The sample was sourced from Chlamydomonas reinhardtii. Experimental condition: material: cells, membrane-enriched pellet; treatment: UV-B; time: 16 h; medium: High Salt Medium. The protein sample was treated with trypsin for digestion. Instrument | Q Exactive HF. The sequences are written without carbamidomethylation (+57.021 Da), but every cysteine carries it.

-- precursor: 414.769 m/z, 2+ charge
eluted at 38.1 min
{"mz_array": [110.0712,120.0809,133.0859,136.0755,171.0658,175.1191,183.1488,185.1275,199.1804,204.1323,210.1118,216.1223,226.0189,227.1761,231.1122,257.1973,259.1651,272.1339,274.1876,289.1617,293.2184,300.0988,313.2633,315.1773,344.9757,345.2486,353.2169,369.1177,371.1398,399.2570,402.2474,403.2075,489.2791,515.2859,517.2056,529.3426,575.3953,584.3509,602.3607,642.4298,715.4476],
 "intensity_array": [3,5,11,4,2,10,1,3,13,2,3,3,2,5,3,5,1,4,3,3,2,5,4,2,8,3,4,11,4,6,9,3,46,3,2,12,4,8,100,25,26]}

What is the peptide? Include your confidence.
  LLLSLGGR	99%

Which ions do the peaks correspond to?
y1 at 175.12, y3 at 289.16, y4 at 402.25, y5 at 489.28, y6 at 602.36, y7 at 715.45, b2 at 227.18, y3-NH3 at 272.13, y6-H2O at 584.35, a2 at 199.18

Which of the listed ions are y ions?
y1, y3, y4, y5, y6 and y7.

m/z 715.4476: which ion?
The m/z 715.4476 peak is y7, meaning the last 7 residues (LLSLGGR), charge 1+.